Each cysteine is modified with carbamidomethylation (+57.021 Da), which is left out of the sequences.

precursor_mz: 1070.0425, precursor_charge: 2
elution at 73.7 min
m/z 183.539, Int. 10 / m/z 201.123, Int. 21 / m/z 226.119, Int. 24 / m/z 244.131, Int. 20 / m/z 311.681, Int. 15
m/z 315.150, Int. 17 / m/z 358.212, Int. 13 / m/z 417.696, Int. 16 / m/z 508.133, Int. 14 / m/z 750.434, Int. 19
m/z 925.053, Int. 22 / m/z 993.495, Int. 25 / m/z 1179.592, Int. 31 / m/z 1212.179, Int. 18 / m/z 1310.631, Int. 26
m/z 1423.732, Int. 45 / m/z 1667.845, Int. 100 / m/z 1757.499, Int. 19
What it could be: {"DLDKPFLMSVEDVFSIAGR": "strong"}
Theoretical neutral mass: 2138.0718 Da
Mass error: -0.6 ppm
Matched intensity: 57%
Bonds covered: 5 of 18
Organism: Gibberella zeae
Measured neutral mass: 2138.070 Da
Order not shown by the fragments: D1-K4, P5-F6, S9-V10, E11-R19
Fragment matches:
993.495 → y9
1179.592 → y11
1310.631 → y12
1423.732 → y13
1667.845 → y15
201.123 → a2
358.212 → int PFL

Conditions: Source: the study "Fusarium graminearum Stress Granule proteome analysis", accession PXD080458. Sampled organism(s): Fusarium graminearum. Conditions of this sample: extract: stress granule-enriched fraction. Cleaved with trypsin. These spectra were measured on Q Exactive.